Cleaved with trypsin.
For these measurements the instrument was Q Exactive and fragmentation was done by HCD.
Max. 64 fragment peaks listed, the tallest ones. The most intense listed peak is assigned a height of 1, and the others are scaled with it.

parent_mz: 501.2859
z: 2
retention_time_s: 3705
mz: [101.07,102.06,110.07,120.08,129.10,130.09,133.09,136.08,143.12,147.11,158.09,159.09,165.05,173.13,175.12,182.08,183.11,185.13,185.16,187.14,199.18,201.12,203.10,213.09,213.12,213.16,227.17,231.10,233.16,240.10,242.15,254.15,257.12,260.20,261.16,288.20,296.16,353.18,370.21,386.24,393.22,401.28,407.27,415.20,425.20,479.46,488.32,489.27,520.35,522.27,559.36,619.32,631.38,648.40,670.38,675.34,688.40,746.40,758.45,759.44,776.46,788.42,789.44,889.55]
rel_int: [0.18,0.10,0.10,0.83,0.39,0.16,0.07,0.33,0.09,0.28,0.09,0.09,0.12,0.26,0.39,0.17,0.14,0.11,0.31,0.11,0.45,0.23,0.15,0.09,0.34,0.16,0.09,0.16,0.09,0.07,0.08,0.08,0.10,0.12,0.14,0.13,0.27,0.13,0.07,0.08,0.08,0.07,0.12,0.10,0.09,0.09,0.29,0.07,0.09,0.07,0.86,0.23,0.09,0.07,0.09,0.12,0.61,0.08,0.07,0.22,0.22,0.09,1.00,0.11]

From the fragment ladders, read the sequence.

Neutral precursor mass: 1000.557 Da, from m/z 501.2859 at charge 2+.

Reading the y ions from the C-terminus, with water plus a proton (19.018) as the start:
y1 175.12: +156.10 = R
y2 288.20: +113.08 = L/I
y3 401.28: +113.08 = L/I
y4 488.32: +87.04 = S
y5 559.36: +71.04 = A
y6 688.40: +129.04 = E
y7 789.44: +101.04 = T
From the final y ion to the full peptide (MH+): 212.12 = a gap that this step does not resolve

Together the steps give [212.12]TEASLLR, with each open stretch written as its mass. Any L could be I.

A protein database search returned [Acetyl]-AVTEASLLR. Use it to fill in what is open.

[Acetyl]-AV weighs 212.116, for the gap of 212.12.
The whole peptide comes to 1000.555 Da, against 1000.557 measured.

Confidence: 99%
Fragment annotation: 102.06 (immonium E) | 158.09 (y1-NH3) | 175.12 (y1) | 185.13 (a2) | 213.12 (b2) | 288.20 (y2) | 296.16 (b3-H2O) | 401.28 (y3) | 425.20 (b4-H2O) | 488.32 (y4) | 559.36 (y5) | 670.38 (y6-H2O) | 688.40 (y6) | 789.44 (y7)
Probable co-eluting peptide: LLQQLFLK [z=2] - 147.11 (y1) | 227.17 (b2) | 260.20 (y2) | 407.27 (y3) | 520.35 (y4) | 648.40 (y5) | 776.46 (y6) | 889.55 (y7)